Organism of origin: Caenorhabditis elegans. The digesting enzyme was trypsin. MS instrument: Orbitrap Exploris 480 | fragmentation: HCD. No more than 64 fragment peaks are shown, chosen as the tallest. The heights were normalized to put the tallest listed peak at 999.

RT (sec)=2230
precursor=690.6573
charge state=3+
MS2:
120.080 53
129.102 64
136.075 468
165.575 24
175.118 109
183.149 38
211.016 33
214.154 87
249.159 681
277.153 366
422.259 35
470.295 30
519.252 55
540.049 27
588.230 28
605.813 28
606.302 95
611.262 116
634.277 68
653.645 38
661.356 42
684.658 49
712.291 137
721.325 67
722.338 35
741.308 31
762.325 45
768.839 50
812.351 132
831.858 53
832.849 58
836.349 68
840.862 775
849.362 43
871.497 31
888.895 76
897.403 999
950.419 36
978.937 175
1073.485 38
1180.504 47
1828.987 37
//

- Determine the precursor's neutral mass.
  2068.950 Da. Working: subtract the proton mass 1.00728 from the m/z, then multiply by 3.

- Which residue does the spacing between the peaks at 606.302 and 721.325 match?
  The spacing of 115.023 matches aspartate (D), whose residue mass is 115.027.

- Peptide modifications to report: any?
  Nope.

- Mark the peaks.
  175.118 y1 +R, 606.302 y5, 721.325 y6 +D, 836.349 y7 +D, 611.262 y10^2+ +RND, 712.291 y12^2+ +SD, 768.839 y13^2+ +L, 812.351 y14^2+ +S, 840.862 y15^2+ +G, 897.403 y16^2+ +L, 978.937 y17^2+ +Y, 277.153 b2 +LY, 831.858 y15-H2O^2+, 888.895 y16-NH3^2+, 249.159 a2, 684.658 parent-H2O^3+, 136.075 imm. Y

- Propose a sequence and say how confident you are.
  1) LYLGSLSDRNDDDNMSVR, 99%

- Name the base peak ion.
  The ion at m/z 897.403 is y16^2+, corresponding to the last 16 residues (LGSLSDRNDDDNMSVR), charge 2+.

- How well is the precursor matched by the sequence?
  From the calculated m/z, 690.6567, an error of +0.8 ppm follows.